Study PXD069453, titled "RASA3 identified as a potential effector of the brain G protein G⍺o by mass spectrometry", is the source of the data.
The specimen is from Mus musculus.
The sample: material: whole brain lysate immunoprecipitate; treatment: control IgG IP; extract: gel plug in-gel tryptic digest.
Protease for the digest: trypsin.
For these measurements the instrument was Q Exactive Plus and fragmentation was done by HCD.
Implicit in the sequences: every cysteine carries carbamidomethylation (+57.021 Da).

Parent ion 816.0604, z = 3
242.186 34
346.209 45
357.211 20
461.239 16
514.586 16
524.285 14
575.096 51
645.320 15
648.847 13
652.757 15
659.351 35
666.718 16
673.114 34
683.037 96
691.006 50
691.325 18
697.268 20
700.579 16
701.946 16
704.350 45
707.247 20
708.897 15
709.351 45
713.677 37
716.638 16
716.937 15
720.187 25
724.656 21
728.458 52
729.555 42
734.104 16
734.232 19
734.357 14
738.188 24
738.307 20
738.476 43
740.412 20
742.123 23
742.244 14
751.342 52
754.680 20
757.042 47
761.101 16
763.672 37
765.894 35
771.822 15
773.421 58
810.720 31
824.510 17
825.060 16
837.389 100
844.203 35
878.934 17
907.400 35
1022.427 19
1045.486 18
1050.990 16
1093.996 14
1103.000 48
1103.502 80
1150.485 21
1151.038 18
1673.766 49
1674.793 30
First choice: LKDSNSKPPSNKQDTDTEDAQK [highly likely]
Formula: C99H164N30O42 | Calculated mass: 2445.1619 Da | Mass error: -1.0 ppm | Share of listed intensity explained: 33% | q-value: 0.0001 | Protein's organism: Mus musculus
Interpreted peaks: 837.389 = y15^2, 1103.502 = y20^2 iso1, 773.421 = b7, 1673.766 = y15, 1103.000 = y20^2, 346.209 = y3, 907.400 = y8, 242.186 = b2, 1150.485 = y10, 357.211 = b3, 1022.427 = y9, 1045.486 = y19^2, 691.325 = y6, 1050.990 = b19^2, 461.239 = y4, 645.320 = b6, 524.285 = internal-PPSNK, 1093.996 = y20-18^2, 648.847 = b12^2